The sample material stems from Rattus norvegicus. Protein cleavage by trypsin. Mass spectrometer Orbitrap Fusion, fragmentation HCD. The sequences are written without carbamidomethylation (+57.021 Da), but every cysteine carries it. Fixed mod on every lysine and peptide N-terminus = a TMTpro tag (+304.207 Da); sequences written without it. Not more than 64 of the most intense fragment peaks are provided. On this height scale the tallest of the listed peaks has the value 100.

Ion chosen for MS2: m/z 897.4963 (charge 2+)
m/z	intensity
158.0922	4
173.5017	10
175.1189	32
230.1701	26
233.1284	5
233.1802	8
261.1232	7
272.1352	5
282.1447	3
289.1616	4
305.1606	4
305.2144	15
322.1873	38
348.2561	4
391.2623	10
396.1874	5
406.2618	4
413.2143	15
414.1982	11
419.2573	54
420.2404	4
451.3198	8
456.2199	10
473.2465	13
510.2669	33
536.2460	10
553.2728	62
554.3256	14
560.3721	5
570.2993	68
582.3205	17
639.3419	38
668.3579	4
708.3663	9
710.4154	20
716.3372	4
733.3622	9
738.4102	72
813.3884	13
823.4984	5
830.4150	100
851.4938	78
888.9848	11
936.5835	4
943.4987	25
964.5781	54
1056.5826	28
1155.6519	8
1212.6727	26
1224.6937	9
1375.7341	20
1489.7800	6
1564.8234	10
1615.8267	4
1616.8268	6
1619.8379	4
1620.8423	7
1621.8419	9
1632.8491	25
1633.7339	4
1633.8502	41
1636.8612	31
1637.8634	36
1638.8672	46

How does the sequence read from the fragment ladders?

The precursor has m/z 897.4963 and charge 2+, which gives a neutral mass of 1792.978 Da.

y ladder, read from the C-terminal end, beginning with water plus a proton (19.018):
y1 175.1189: +156.1011 = R
y2 289.1616: +114.0427 = N
y4 473.2465: +184.0849 = a gap that could be P + S
y5 570.2993: +97.0528 = P
y6 733.3622: +163.0629 = Y
y7 830.4150: +97.0528 = P
y8 943.4987: +113.0837 = L/I
y9 1056.5826: +113.0839 = L/I
y10 1155.6519: +99.0693 = V
y11 1212.6727: +57.0208 = G
y12 1375.7341: +163.0614 = Y
End of the y ladder to MH+: 418.25 = N with the terminal +304.21

Stepping through the b ions from the N-terminus, beginning from a proton (1.007):
b1 419.2573: +418.2500 = N with the terminal +304.21
b2 582.3205: +163.0632 = Y
b3 639.3419: +57.0214 = G
b4 738.4102: +99.0683 = V
b5 851.4938: +113.0836 = L/I
b6 964.5781: +113.0843 = L/I
b8 1224.6937: +260.1156 = a gap that could be L/I + M(+15.99), or P + Y

These singly charged ions give only part of the sequence: NYGVLLPYP[gap 184.0849]NR. L is written for L/I.

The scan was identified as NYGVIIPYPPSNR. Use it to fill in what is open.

184.0849 = PS (calculated 184.085)
Peptide mass: 1792.980 Da (calculated).

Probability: 99%
Fragment assignments:
y1-NH3+: 158.0922
y1+: 175.1189
internal PY-CO: 233.1284
internal PY: 261.1232
y2-NH3+: 272.1352
internal PPS: 282.1447
y2+: 289.1616
whole tag: 305.2144
a1+: 391.2623
internal PPSN: 396.1874
b1+: 419.2573
y4-NH3+: 456.2199
y4+: 473.2465
y5-NH3+: 553.2728
a2+: 554.3256
y5+: 570.2993
b2+: 582.3205
b3+: 639.3419
a4+: 710.4154
y6-NH3+: 716.3372
y6+: 733.3622
b4+: 738.4102
y7-NH3+: 813.3884
a5+: 823.4984
y7+: 830.4150
b5+: 851.4938
p-NH3++: 888.9848
a6+: 936.5835
y8+: 943.4987
b6+: 964.5781
y9+: 1056.5826
y10+: 1155.6519
y11+: 1212.6727
b8+: 1224.6937
y12+: 1375.7341